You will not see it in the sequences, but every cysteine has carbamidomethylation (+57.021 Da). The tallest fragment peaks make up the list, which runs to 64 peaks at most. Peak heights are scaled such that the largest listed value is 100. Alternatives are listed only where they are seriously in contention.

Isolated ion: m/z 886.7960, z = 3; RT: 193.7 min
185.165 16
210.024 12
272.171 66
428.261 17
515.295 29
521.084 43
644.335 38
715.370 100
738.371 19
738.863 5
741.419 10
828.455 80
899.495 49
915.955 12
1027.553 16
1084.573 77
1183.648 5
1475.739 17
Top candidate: VIDTAQIYKNEAEVGQAIAESGVPR
Chance of being right: 0.90
Formula: C115H188N32O40
Monoisotopic mass: 2657.3661 Da
Precursor mass error: +0.0 ppm
Bonds covered: 11 of 24
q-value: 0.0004
Protein match: 2,5-diketo-D-gluconate reductase (dkgB, Q88KC2)
Protein positions: 32-56
Species: Pseudomonas putida
Order taken from the database: V1-I7, Y8-E13, G22-V23, P24-R25
Peak assignments:
185.165 16 a2
210.024 12 ?
272.171 66 y2
428.261 17 y4
515.295 29 y5
521.084 43 ?
644.335 38 y6
715.370 100 y7
738.371 19 b13^2
738.863 5 ?
741.419 10 b7
828.455 80 y8
899.495 49 y9
915.955 12 b17^2
1027.553 16 y10
1084.573 77 y11
1183.648 5 y12
1475.739 17 b13

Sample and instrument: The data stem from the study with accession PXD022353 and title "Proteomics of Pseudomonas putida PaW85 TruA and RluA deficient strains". Sample organism: Pseudomonas putida KT2440. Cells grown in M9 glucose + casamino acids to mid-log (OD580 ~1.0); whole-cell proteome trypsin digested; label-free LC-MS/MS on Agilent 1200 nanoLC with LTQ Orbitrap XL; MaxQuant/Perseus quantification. Experimental condition: strain: PaW85 (KT2440 isogenic); material: whole cells; genotype: wild type; medium: M9 glucose + casamino acids; time: mid-log phase. Digestion was done with trypsin. Instrument of acquisition: LTQ Orbitrap XL.